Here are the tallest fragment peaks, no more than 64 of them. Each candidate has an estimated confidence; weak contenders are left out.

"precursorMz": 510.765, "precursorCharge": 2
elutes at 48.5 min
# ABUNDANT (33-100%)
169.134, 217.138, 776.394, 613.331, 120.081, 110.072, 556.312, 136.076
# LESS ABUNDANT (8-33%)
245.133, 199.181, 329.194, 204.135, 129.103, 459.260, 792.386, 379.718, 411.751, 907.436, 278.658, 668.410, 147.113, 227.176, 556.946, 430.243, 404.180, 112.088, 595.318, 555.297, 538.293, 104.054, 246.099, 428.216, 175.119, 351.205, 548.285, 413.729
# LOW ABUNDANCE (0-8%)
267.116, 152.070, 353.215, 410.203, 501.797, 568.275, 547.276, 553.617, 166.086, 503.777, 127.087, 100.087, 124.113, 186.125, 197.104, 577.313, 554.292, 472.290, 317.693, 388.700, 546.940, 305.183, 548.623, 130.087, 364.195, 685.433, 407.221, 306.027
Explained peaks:
147.113  y1 +K
204.135  y2 +G
305.183  y3 +T
459.260  y5 +PG
556.312  y6 +P
278.658  y6^2
613.331  y7 +G
776.394  y8 +Y
388.700  y8^2
907.436  y9 +M
245.133  b2 +LM
129.103  y1-H2O
130.087  y1-NH3
186.125  y2-H2O
595.318  y7-H2O
217.138  a2
410.203  internal-PPGTG
104.054  imm(M)
136.076  imm(Y)
Candidate: LMYGPPGTGK [99%]
Modified residues: none
Chemical formula: C46H73N11O13S

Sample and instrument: Taxon: Homo sapiens. Experimental condition: material: cells; extract: HLA class I bound peptides (immunoprecipitation); method: Q Exactive. Method used for fragmentation: HCD.